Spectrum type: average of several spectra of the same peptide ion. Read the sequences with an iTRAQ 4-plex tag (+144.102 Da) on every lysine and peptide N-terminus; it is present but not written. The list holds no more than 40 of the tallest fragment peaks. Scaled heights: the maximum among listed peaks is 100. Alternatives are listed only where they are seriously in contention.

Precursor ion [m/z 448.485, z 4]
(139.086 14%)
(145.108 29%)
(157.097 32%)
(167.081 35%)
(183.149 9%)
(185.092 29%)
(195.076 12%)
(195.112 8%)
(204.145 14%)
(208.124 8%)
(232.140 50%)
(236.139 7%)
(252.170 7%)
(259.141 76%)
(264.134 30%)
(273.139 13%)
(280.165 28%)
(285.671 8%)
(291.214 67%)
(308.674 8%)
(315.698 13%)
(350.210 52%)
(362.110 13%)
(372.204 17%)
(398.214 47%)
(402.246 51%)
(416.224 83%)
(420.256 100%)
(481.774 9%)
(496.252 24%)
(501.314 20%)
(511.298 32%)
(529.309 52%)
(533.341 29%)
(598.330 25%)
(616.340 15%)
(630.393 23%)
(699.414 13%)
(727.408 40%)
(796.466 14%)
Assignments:
| m/z | ion |
|---|---|
| 145.108 | intact tag |
| 157.097 | internal-PS-CO |
| 167.081 | internal-PS-H2O |
| 185.092 | internal-PS |
| 195.112 | internal-PP |
| 204.145 | a1 |
| 232.140 | b1 |
| 291.214 | y1 |
| 315.698 | y4++ |
| 350.210 | y5-H3PO4++ |
| 362.110 | internal-PPS[+79.9663] |
| 398.214 | b3-H2O |
| 402.246 | y2-H2O |
| 416.224 | b3 |
| 420.256 | y2 |
| 496.252 | y7++ |
| 501.314 | a4 |
| 511.298 | b4-H2O |
| 529.309 | b4 |
| 533.341 | y3 |
| 598.330 | b5-H2O |
| 616.340 | b5 |
| 630.393 | y4 |
| 699.414 | y5-H3PO4 |
| 796.466 | y6-H3PO4 |
Candidates:
* SPSLSPSPPS[+79.9663]PIEK 0.75
* SPSLSPS[+79.9663]PPSPIEK 0.20
The doubt is over which residue is modified.
Organism: Mus musculus

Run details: This one is from Mus musculus. Ion dissociation was performed by HCD.